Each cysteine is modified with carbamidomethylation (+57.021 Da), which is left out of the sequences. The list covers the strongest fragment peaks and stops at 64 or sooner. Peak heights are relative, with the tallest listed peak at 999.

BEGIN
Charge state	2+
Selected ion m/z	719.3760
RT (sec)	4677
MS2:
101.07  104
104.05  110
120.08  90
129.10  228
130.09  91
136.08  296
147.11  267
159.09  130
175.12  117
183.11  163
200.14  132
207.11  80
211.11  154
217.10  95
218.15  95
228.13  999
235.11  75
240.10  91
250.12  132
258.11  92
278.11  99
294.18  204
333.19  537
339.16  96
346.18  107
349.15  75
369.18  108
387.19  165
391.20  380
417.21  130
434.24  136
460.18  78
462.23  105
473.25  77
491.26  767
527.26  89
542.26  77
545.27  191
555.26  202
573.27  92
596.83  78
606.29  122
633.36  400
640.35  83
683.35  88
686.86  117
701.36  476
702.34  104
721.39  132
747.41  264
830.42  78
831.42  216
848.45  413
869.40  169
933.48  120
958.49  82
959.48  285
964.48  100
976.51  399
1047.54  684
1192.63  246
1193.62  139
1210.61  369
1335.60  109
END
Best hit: LNYAQQSPELFK 0.99
Modifications: none
Formula: C66H100N16O20
Calculated monoisotopic mass: 1436.7300 Da
Residues the ladder does not order: L1-N2, Q6-S7, P8-L10
Ions assigned: 147.11 -> y1 | 294.18 -> y2 | 633.36 -> y5 | 848.45 -> y7 | 976.51 -> y8 | 1047.54 -> y9 | 1210.61 -> y10 | 228.13 -> b2 | 391.20 -> b3 | 462.23 -> b4 | 129.10 -> y1-H2O | 130.09 -> y1-NH3 | 831.42 -> y7-NH3 | 958.49 -> y8-H2O | 959.48 -> y8-NH3 | 211.11 -> b2-NH3 | 200.14 -> a2 | 434.24 -> a4 | 207.11 -> int. YA-CO | 235.11 -> int. YA | 250.12 -> int. NY-CO | 278.11 -> int. NY | 349.15 -> int. NYA | 101.07 -> imm. Q | 120.08 -> imm. F | 136.08 -> imm. Y

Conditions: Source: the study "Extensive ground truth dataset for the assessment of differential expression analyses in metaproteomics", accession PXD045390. Protein digestion was performed with trypsin. Precursors were fragmented using HCD; instrument: Orbitrap Exploris 480.